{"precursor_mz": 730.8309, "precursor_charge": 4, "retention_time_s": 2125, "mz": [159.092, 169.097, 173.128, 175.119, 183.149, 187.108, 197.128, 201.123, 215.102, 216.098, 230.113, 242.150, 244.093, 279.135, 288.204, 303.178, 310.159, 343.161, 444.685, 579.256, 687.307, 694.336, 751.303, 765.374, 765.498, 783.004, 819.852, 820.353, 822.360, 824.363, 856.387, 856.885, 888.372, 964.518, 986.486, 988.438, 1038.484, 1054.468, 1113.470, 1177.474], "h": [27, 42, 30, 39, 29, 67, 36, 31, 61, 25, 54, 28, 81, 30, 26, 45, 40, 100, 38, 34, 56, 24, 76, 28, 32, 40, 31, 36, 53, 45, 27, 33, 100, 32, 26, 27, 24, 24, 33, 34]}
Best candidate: VDQLTQEMSIHNFTVSAMHGDM[Oxidation]EQR
Estimated confidence: 0.90
Mass error: -0.2 ppm
Share of listed intensity explained: 62%
Backbone bonds with an ion: 11 of 24
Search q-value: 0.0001
Neutral mass: 2919.294 Da
Ions assigned: 173.128 internal-SI-CO, 175.119 y1, 187.108 a2, 201.123 internal-SI, 215.102 b2, 216.098 internal-DQ-CO, 230.113 internal-TQ, 242.150 internal-QL, 244.093 internal-DQ, 303.178 y2, 343.161 b3, 444.685 y7++, 579.256 y4, 687.307 y6-CH4SO, 751.303 y6, 819.852 y14++, 820.353 y14++ isotope, 822.360 y21+++, 824.363 y7-CH4SO, 988.438 y17++, 1113.470 y10-CH4SO, 1177.474 y10

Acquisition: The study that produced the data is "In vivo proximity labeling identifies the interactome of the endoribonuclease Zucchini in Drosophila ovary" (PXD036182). Sample species: Drosophila melanogaster. Conditions of this sample: material: ovary; genotype: transgenic Zucchini-TurboID; treatment: bait: Zucchini-TurboID; extract: streptavidin-enriched biotinylated peptides. Cleavage enzyme: trypsin. The instrument was Orbitrap Eclipse, and the fragmentation method was HCD.